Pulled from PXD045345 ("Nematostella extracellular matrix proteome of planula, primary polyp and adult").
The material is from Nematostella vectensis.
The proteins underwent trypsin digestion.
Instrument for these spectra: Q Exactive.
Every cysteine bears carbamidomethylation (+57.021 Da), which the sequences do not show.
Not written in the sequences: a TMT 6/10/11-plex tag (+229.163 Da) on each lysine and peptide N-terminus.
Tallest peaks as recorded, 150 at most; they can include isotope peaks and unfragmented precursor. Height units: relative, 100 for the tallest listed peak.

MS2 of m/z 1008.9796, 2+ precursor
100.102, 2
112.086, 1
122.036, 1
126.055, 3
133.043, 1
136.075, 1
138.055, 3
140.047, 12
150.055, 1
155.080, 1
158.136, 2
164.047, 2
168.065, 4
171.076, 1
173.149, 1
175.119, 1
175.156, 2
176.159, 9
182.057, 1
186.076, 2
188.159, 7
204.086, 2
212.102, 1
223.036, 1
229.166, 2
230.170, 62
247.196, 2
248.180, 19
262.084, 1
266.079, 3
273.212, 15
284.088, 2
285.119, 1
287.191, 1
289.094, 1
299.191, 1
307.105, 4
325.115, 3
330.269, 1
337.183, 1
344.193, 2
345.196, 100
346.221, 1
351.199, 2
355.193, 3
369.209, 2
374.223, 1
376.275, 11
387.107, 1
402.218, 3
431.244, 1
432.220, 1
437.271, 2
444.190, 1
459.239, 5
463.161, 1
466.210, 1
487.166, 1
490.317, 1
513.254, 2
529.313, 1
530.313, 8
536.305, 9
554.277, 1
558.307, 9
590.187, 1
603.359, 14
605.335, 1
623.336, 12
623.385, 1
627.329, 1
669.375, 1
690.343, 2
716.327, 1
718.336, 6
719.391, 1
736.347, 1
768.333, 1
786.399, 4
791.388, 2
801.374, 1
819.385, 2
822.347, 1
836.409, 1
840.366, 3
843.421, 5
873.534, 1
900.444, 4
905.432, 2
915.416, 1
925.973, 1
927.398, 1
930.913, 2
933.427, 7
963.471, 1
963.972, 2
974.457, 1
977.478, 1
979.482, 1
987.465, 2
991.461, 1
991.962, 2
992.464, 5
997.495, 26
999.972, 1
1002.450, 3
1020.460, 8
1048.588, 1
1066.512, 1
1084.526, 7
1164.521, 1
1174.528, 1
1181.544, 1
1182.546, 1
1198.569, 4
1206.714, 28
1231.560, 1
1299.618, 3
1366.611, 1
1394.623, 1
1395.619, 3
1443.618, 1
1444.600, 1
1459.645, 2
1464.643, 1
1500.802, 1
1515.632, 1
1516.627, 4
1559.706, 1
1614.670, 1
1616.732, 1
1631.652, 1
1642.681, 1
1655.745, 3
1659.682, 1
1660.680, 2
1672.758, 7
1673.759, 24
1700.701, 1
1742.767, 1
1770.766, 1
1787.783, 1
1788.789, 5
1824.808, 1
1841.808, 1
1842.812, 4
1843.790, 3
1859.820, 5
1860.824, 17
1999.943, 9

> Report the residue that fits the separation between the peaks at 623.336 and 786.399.
That is a gap of 163.063, so it matches tyrosine (Y) (residue mass 163.063).

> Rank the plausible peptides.
N(deam)GGVCTNSPGGYSCK - 99%

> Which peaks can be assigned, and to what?
y1 at 376.275 | y2 at 536.305 | y3 at 623.336 | y4 at 786.399 | y5 at 843.421 | y6 at 900.444 | y7 at 997.495 | y8 at 1084.526 | y9 at 1198.569 | y10 at 1299.618 | y11 at 1459.645 | y14 at 1672.758 | b1 at 345.196 | b2 at 402.218 | b3 at 459.239 | b4 at 558.307 | b5 at 718.336 | b6 at 819.385 | b7 at 933.427 | b8 at 1020.460 | b10 at 1174.528 | b11 at 1231.560 | b12 at 1394.623 | y7-H2O at 979.482 | y8-H2O at 1066.512 | y9-NH3 at 1181.544 | y14-NH3 at 1655.745 | b6-H2O at 801.374 | b7-H2O at 915.416 | b8-H2O at 1002.450 | a2 at 374.223 | a3 at 431.244 | a4 at 530.313 | a5 at 690.343 | a6 at 791.388 | a7 at 905.432 | a8 at 992.464 | p-H2O++ at 999.972 | PG internal at 155.080 | PGG internal at 212.102 | CT internal at 262.084 | CTNS internal at 463.161 | imm(C(cam)) at 133.043 | imm(Y) at 136.075 | cleaved tag at 230.170

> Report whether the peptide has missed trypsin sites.
No missed cleavages.

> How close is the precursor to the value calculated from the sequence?
Theory gives m/z 1008.9796; the error is then 0.0 ppm.